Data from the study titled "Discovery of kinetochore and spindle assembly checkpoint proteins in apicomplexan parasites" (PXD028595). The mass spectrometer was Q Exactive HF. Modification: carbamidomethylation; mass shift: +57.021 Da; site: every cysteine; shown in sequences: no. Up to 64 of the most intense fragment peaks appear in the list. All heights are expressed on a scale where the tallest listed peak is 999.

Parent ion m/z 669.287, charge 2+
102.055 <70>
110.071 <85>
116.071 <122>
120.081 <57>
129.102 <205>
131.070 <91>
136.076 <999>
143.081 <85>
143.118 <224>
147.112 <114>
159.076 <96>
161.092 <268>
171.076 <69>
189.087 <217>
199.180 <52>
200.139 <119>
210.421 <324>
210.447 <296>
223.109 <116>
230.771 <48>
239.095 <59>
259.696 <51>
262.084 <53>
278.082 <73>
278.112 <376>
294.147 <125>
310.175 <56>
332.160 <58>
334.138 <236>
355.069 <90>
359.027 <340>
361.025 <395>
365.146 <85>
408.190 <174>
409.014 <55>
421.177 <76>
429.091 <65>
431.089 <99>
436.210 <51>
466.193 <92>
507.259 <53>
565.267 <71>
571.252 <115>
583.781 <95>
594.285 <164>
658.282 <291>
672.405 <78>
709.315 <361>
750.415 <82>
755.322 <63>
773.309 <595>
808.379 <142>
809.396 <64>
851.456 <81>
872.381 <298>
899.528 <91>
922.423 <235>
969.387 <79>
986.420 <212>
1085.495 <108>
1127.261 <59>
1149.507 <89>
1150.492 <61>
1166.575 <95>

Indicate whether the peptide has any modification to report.
Yes, namely oxidation on M10.

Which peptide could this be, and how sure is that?
TSYNVDSYNM(+15.99)K
Confidence: very high

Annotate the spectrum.
ion	m/z
y1-18	129.102
imm. Y	136.076
y1	147.112
a2	161.092
b2-18	171.076
b2	189.087
internal NM(+15.99)	262.084
internal YN	278.112
y2	294.147
b3-18	334.138
internal SYN	365.146
y3	408.190
b4	466.193
y4-64	507.259
b5	565.267
y4	571.252
y5-64	594.285
y5	658.282
y6-64	709.315
y6	773.309
y7-64	808.379
y7	872.381
y8-64	922.423
y8-17	969.387
y8	986.420
y9-64	1085.495

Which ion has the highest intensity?
The annotation at m/z 136.076 is imm. Y, which stands for the immonium ion of tyrosine.

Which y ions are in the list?
y1, y2, y3, y4, y5, y6, y7 and y8.

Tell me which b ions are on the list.
b2, b4 and b5.

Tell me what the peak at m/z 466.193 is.
That peak, m/z 466.193, is b4: the first 4 residues (TSYN), charge 1+.